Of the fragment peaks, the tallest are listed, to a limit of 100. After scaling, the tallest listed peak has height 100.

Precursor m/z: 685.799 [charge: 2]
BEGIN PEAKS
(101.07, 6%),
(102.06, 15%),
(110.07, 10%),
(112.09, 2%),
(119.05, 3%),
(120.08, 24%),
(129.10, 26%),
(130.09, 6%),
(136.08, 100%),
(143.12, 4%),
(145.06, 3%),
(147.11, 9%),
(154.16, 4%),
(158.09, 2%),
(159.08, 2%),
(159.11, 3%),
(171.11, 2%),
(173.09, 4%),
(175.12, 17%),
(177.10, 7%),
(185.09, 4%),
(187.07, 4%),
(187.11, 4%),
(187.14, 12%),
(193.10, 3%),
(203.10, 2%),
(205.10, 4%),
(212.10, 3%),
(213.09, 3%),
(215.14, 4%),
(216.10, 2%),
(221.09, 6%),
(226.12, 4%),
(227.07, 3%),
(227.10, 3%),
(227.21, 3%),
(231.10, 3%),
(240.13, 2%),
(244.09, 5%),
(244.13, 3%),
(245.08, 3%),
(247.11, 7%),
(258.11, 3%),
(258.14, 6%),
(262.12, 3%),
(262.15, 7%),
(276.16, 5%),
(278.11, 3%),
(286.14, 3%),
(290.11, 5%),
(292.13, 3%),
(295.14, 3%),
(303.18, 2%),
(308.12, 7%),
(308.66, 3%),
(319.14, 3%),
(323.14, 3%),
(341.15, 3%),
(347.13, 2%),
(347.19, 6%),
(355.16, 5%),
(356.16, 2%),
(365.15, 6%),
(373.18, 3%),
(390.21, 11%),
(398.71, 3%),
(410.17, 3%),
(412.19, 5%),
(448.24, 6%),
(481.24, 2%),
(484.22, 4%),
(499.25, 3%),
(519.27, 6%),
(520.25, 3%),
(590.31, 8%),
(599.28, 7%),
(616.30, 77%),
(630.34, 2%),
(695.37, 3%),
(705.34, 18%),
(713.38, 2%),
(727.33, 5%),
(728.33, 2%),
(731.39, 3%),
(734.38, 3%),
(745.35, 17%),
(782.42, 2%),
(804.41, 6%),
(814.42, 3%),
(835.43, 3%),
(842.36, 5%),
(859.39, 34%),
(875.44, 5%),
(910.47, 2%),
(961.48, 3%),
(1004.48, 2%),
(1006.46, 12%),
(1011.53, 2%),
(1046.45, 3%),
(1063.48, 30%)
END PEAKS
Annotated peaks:
m/z 101.07: imm Q
m/z 102.06: imm E
m/z 112.09: imm R-17
m/z 120.08: imm F
m/z 136.08: imm Y
m/z 145.06: b2
m/z 158.09: y1-17
m/z 175.12: y1
m/z 177.10: int(GF-28)
m/z 193.10: int(GY-28)
m/z 205.10: int(GF)
m/z 216.10: int(QS)
m/z 221.09: int(GY)
m/z 227.10: int(EP)
m/z 244.09: int(NE)
m/z 258.11: int(EQ)
m/z 262.12: int(FN)
m/z 262.15: y2
m/z 278.11: int(GYG)
m/z 290.11: b3-18
m/z 308.12: b3
m/z 319.14: int(GFN)
m/z 323.14: int(NEP-18)
m/z 341.15: int(NEP)
m/z 347.13: b4-18
m/z 355.16: int(PEQ)
m/z 365.15: b4
m/z 373.18: y6(2+)
m/z 390.21: y3
m/z 599.28: y5-17
m/z 616.30: y5
m/z 727.33: y6-18
m/z 745.35: y6
m/z 842.36: y7-17
m/z 859.39: y7
m/z 1006.46: y8
m/z 1046.45: y9-17
m/z 1063.48: y9
Suggested sequence: SGYGFNEPEQSR (0.99)
Molecular formula: C58H83N17O22
Share of listed intensity explained: 62%
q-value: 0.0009
Protein match: DBIRD complex subunit ZNF326 (ZNF326, Q5BKZ1)
Position in protein: 91-102
Taxon: Homo sapiens
Order not fixed by the main ion series: S1-G2, P8-E9

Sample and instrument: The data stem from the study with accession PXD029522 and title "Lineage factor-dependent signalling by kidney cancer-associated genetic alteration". In terms of species, the sample is from Homo sapiens. The sample: material: cells; health: clear cell renal cell carcinoma; treatment: anti-PAX8 pull-down. Proteins were digested with trypsin. Instrument used: Q Exactive. Fragmentation used: HCD.